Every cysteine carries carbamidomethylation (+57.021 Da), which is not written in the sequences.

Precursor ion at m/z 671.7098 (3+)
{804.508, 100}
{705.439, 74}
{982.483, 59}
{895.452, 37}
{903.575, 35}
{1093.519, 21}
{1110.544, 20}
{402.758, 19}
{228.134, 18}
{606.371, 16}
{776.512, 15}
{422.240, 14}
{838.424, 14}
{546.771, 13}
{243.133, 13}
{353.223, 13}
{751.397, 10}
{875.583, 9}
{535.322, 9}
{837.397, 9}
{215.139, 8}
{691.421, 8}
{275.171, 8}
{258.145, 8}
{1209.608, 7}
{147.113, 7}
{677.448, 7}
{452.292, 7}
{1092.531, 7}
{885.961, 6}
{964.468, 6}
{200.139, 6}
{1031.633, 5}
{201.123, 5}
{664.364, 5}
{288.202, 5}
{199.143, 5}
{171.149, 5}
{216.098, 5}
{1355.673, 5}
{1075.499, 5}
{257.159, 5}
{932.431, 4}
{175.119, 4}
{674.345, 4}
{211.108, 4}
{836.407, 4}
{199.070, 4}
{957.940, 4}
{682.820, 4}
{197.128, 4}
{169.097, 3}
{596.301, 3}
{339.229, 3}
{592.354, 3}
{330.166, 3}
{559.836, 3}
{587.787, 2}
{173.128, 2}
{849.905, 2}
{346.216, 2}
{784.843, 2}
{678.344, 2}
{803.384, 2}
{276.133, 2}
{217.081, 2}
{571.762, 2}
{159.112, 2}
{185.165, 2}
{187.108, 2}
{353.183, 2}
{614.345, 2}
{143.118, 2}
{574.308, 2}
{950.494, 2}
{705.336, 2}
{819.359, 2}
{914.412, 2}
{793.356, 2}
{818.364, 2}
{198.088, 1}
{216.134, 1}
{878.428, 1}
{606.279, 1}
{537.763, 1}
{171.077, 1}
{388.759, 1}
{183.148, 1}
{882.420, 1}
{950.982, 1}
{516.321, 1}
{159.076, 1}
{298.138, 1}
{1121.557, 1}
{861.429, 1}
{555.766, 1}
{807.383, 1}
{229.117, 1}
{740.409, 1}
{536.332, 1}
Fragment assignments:
y(1)+ +K	147.11
y(2)+ +Q	275.17
y(3)+ +F	422.24
y(4)+ +L	535.32
y(5)+ +E	664.36
y(6)+ +S	751.40
y(7)+ +S	838.42
y(8)+ +G	895.45
y(9)+ +S	982.48
y(10)+ +Q	1110.54
y(11)+ +V	1209.61
b(6)+	606.37
b(7)+ +V	705.44
b(7)++	353.22
b(8)+ +V	804.51
b(8)++	402.76
b(9)+ +V	903.58
b(9)++	452.29
b(10)+ +Q	1031.63
b(10)++	516.32
b(11)++ +S	559.84
y(2)-H2O+	257.16
y(2)-NH3+	258.15
y(8)-NH3+	878.43
y(9)-H2O+	964.47
y(10)-H2O+	1092.53
y(10)-NH3+	1093.52
y(10)-H2O++	546.77
y(11)-H2O++	596.30
b(3)-H2O++	175.12
a(2)+	183.15
a(7)+	677.45
a(8)+	776.51
a(9)+	875.58
PA internal	169.10
VV-CO internal	171.15
QS-H2O internal	198.09
SE-H2O internal	199.07
VV internal	199.14
VQ-CO internal	200.14
EL-CO internal	215.14
QS internal	216.10
SE internal	217.08
VQ internal	228.13
EL internal	243.13
FQ internal	276.13
SEL internal	330.17
PRPAAV internal	592.35
Interpretation: IPRPAAVVVQSGSSELFQK, firm, 99%
Elemental formula: C90H149N25O27
Calculated mass: 2012.1055 Da
Error: +1.0 ppm
Share of listed intensity explained: 83%
Measured neutral mass: 2012.108 Da
Residues whose order the peaks leave open: I1-A6

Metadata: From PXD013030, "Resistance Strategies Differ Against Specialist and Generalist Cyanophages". Proteins were digested with trypsin. MS instrument: Q Exactive | fragmentation: HCD.